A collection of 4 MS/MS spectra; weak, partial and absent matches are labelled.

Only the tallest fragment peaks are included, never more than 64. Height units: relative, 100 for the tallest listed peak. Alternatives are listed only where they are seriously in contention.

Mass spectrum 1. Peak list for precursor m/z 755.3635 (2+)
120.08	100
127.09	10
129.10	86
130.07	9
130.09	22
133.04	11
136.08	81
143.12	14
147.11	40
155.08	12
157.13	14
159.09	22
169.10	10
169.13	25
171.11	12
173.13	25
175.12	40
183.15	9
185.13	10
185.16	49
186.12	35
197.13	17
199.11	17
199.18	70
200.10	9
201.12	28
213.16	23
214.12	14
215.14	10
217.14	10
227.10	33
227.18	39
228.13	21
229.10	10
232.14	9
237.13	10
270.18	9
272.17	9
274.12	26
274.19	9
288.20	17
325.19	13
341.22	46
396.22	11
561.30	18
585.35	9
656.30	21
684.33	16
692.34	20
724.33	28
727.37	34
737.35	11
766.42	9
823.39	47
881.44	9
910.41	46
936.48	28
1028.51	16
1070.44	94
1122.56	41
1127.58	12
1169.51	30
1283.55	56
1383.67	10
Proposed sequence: IINVC[Carbamidomethyl]SMMSELGR
Confidence: likely
Explained peaks:
imm. C(cam) 133.04
y_1 175.12
a_2 199.18
b_2 227.18
y_2 232.14
b_3 341.22
y_5 561.30
y_6 692.34
y_8 910.41
y_9 1070.44
y_10 1169.51
y_11 1283.55

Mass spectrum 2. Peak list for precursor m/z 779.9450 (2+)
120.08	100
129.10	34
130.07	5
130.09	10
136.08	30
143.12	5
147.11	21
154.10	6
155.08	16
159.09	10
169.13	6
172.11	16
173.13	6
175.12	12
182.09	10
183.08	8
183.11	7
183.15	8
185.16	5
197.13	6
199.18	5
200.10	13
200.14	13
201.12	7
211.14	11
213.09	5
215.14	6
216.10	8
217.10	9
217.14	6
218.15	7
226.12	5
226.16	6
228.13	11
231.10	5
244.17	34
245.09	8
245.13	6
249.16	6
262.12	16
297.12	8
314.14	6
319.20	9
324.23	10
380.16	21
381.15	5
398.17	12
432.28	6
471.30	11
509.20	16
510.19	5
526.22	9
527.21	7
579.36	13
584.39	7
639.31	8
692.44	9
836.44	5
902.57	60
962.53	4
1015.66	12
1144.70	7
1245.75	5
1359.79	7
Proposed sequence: QANTEIPIIFLTAK
Confidence: likely
Explained peaks:
imm. F 120.08
y_1-18 129.10
y_1-17 130.09
y_1 147.11
a_2 172.11
b_2-18 182.09
b_2-17 183.08
IP-28 internal 183.15
LT-18 internal 197.13
b_2 200.10
y_2-18 200.14
y_2-17 201.12
IP internal 211.14
TE-18 internal 213.09
LT internal 215.14
NT internal 216.10
y_2 218.15
TE internal 231.10
b_3-17 297.12
b_3 314.14
y_3 319.20
IPI internal 324.23
b_4-17 398.17
y_4 432.28
PIIF internal 471.30
b_5-18 526.22
b_5-17 527.21
y_5 579.36
PIIFL internal 584.39
b_6-18 639.31
y_6 692.44
y_8 902.57
b_9-18 962.53
y_9 1015.66
y_10 1144.70
y_11 1245.75
y_12 1359.79

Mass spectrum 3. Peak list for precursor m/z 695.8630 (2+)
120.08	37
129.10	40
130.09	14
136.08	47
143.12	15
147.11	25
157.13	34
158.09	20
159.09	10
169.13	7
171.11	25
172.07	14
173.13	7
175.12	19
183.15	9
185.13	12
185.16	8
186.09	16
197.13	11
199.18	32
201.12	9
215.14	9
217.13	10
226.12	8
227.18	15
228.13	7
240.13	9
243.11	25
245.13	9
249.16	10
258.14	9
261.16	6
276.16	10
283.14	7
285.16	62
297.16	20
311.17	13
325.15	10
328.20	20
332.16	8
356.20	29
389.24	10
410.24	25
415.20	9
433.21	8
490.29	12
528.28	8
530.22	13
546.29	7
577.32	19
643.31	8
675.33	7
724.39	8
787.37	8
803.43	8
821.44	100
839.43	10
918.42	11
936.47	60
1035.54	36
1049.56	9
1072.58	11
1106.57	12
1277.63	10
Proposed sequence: LGNAVDPFSTIEK
Confidence: likely
Explained peaks:
imm. F 120.08
y_1-18 129.10
y_1-17 130.09
a_2 143.12
y_1 147.11
NA-28 internal 158.09
b_2 171.11
GN internal 172.07
NA internal 186.09
TI-18 internal 197.13
TI internal 215.14
PF-28 internal 217.13
GNA internal 243.11
PF internal 245.13
y_2-18 258.14
y_2 276.16
b_3 285.16
a_4 328.20
PFS internal 332.16
b_4 356.20
y_3 389.24
PFST internal 433.21
y_4 490.29
PFSTI internal 546.29
y_5 577.32
PFSTIE internal 675.33
y_6 724.39
y_7-18 803.43
y_7 821.44
y_8 936.47
y_9 1035.54
y_10 1106.57
y_12 1277.63

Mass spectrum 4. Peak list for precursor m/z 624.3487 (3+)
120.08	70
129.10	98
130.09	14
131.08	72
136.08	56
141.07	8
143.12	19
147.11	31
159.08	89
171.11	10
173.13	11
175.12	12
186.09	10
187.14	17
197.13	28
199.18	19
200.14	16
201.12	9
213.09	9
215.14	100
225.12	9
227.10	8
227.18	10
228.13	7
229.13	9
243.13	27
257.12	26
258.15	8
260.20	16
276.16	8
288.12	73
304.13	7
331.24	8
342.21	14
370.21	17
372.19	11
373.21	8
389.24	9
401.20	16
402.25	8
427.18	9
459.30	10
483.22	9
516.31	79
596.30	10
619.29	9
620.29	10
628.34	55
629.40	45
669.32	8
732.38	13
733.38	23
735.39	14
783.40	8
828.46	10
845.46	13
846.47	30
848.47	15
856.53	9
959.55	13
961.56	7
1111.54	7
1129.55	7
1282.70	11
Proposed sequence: ELFAKPDVDGGLIGGAALK
Confidence: likely
Explained peaks:
imm. F 120.08
y_1-18 129.10
y_1-17 130.09
y_1 147.11
GGA internal 186.09
a_2 215.14
b_2-18 225.12
GGL internal 228.13
b_2 243.13
GGAA internal 257.12
y_2 260.20
y_3 331.24
b_3-18 372.19
b_7^2 401.20
PDVD internal 427.18
y_5 459.30
y_6 516.31
y_7 629.40
b_15^2 735.39
b_7-18 783.40
y_10 856.53
b_11-18 1111.54
b_11 1129.55
y_14 1282.70

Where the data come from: enzyme=trypsin. Fragment spectra were generated by HCD and measured on Q Exactive HF.